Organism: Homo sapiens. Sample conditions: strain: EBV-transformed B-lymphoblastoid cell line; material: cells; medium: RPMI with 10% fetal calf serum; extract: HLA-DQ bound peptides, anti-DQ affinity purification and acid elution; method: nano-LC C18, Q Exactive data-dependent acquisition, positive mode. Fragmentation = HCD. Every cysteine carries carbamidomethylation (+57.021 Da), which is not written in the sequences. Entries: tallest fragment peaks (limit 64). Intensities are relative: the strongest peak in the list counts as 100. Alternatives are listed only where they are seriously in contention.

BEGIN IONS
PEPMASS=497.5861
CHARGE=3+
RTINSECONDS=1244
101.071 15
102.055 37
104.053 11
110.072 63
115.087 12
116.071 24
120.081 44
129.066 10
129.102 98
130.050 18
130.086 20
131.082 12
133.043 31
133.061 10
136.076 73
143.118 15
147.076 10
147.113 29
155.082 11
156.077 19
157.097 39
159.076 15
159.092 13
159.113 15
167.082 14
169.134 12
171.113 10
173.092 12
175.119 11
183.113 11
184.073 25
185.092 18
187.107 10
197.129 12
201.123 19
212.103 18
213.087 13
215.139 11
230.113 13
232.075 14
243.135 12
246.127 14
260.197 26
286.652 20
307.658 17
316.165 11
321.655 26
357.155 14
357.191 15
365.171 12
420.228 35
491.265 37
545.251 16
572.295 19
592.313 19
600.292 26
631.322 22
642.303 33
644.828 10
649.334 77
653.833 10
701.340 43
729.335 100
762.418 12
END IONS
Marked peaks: 147.113 (y1 +K); 260.197 (y2 +L); 420.228 (y3 +C); 491.265 (y4 +A); 592.313 (y5 +T); 649.334 (y6 +G); 762.418 (y7 +L); 653.833 (y12^2); 185.092 (b2 +SP); 600.292 (b6); 729.335 (b7 +E); 365.171 (b7^2); 129.102 (y1-18); 130.086 (y1-17); 631.322 (y6-18); 316.165 (y6-18^2); 644.828 (y12-18^2); 167.082 (b2-18); 157.097 (a2); 572.295 (a6); 701.340 (a7); 212.103 (int(GTA-18)); 230.113 (int(GTA)); 642.303 (int(PMRGAE)); 102.055 (imm. E); 104.053 (imm. M); 133.043 (imm. C(cam))
Best hit: SPMRGAELGTACLK
P(correct): 99%
Formula: C61H107N19O20S2; Bonds covered: 9 of 13; Source protein: Transcobalamin-2 (TCN2, P20062); Protein's organism: Homo sapiens; Measured neutral mass: 1489.736 Da